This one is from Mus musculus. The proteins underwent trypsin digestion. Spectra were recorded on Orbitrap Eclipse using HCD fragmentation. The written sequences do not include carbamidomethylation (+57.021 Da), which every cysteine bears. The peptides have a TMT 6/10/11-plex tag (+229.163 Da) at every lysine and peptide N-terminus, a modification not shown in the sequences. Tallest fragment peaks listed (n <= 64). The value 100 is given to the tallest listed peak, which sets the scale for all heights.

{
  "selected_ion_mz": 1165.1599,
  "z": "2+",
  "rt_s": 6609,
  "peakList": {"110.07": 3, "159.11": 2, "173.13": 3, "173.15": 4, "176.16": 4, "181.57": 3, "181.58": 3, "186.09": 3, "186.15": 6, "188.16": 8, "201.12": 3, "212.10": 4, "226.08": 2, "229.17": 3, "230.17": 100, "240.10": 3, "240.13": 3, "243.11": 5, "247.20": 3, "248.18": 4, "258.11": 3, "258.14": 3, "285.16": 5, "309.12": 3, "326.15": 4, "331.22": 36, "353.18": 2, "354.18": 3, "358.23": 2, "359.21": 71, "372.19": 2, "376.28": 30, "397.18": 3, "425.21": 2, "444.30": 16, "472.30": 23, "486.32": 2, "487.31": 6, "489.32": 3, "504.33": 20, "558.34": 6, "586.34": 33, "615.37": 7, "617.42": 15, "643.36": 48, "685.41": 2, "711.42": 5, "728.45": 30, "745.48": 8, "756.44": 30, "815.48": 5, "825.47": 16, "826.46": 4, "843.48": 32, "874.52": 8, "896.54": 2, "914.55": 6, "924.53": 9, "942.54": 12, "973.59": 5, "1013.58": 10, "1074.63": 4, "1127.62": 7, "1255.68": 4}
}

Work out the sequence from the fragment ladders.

The precursor ion (m/z 1165.1599, charge 2+) has a neutral mass of 2328.305 Da.

Starting from water plus a proton (19.018), the y series reads from the C-terminus:
y1 376.28: +357.26 = K(+229.16)
y2 504.33: +128.05 = Q
y3 617.42: +113.09 = L/I
y4 745.48: +128.06 = Q
y5 874.52: +129.04 = E
y6 973.59: +99.07 = V
y7 1074.63: +101.04 = T
Mass difference, last y ion to MH+: 1254.68 = a gap, not read here

b fragments, read from the N-terminus, starting with one proton (1.007):
b1 359.21: +358.20 = E with the terminal +229.16
b2 472.30: +113.09 = L/I
b3 586.34: +114.04 = N
b4 643.36: +57.02 = G
b5 756.44: +113.08 = L/I
b6 843.48: +87.04 = S
b7 942.54: +99.06 = V
b8 1013.58: +71.04 = A
b9 1127.62: +114.04 = N
b10 1255.68: +128.06 = Q

The peptide in the match is EINGISVANQTVEQLQK, at 2328.305 Da by calculation. Caveat: nothing in these steps tells L from I.

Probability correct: 99%
Marked peaks: IS-CO internal at 173.13, AN internal at 186.09, IS internal at 201.12, cleaved tag at 230.17, EQ-H2O internal at 240.10, GIS-H2O internal at 240.13, NQ internal at 243.11, EQ internal at 258.11, GIS internal at 258.14, ING internal at 285.16, a1 at 331.22, b1 at 359.21, NGIS internal at 372.19, y1 at 376.28, a2 at 444.30, b2 at 472.30, y2-H2O at 486.32, y2-NH3 at 487.31, y2 at 504.33, a3 at 558.34, b3 at 586.34, a4 at 615.37, y3 at 617.42, b4 at 643.36, y4-NH3 at 728.45, y4 at 745.48, b5 at 756.44, a6 at 815.48, b6-H2O at 825.47, b6-NH3 at 826.46, b6 at 843.48, y5 at 874.52, a7 at 914.55, b7-H2O at 924.53, b7 at 942.54, y6 at 973.59, b8 at 1013.58, y7 at 1074.63, b9 at 1127.62, b10 at 1255.68